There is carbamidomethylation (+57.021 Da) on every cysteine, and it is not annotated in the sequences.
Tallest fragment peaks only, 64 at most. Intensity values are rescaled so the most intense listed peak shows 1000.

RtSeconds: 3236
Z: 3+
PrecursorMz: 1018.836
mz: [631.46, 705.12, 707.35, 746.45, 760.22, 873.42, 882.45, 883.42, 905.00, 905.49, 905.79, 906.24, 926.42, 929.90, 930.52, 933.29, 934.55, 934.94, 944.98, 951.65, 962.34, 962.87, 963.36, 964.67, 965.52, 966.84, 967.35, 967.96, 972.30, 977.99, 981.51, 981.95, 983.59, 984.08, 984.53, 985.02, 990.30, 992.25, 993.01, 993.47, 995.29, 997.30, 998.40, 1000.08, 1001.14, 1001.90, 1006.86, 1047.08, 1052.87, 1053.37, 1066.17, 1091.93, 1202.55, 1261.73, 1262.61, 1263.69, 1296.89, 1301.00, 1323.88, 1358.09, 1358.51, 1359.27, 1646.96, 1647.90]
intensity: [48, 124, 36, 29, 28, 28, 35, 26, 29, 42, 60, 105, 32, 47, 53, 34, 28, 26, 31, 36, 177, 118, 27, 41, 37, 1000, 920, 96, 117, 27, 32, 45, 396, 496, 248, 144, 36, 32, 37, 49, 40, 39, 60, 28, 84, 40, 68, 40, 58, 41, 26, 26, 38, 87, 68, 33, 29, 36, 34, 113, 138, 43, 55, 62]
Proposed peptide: LGVAPSKNDGFSLTSGDFPSLGAEKDTSEK
Posterior probability: 0.60
What each peak is:
962.34 y28+++
705.12 y13++
1358.09 y26++
1261.73 y12
1262.61 y12 13C
1647.90 b17 13C
1646.96 b17
707.35 y6
882.45 b9

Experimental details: The sample comes from Arabidopsis thaliana. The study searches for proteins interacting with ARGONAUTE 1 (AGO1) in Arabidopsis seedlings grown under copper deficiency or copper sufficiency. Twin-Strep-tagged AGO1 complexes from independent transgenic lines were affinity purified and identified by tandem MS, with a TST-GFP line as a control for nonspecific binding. Experimental condition: strain: Col-0; material: seedlings; time: 12 days growth; extract: Strep-Tactin affinity purification of TST-AGO1 complexes. The proteins underwent trypsin digestion. For these measurements the instrument was Orbitrap Fusion and fragmentation was done by CID. Fragment m/z values are accurate only to about 0.5.